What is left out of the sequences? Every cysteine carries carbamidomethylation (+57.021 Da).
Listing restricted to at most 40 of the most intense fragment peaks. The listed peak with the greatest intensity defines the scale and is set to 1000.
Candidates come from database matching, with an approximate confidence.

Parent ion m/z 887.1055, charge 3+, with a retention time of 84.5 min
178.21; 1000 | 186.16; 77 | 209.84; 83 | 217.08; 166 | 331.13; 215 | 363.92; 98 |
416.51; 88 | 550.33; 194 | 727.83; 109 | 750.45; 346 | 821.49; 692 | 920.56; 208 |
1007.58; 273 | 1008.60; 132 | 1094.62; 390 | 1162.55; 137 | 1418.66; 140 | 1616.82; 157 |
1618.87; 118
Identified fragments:
y4 550.33
y6 750.45
y7 821.49
y8 920.56
y9 1007.58
y10 1094.62
y14 1616.82
b2 217.08
b3 331.13
Putative IDs:
- SENLGQGDK[+114.0429]PDYFSSVATVVYLR | probable
Modified residues: a diglycine remnant of ubiquitin on K9; Chemical formula: C117H179N31O40; Monoisotopic mass: 2658.2926 Da; Precursor error: +0.8 ppm; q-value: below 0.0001; Residues the ladder does not order: S1-E2, L4-K9, P10-F13, T18-V19, V20-R23

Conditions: Biological source: Homo sapiens. Conditions of this sample: strain: HEK293T; material: cells; extract: K-ε-GG ubiquitin remnant peptide enrichment. enzyme=trypsin. The measurements used Orbitrap Fusion Lumos as the mass spectrometer and HCD for fragmentation.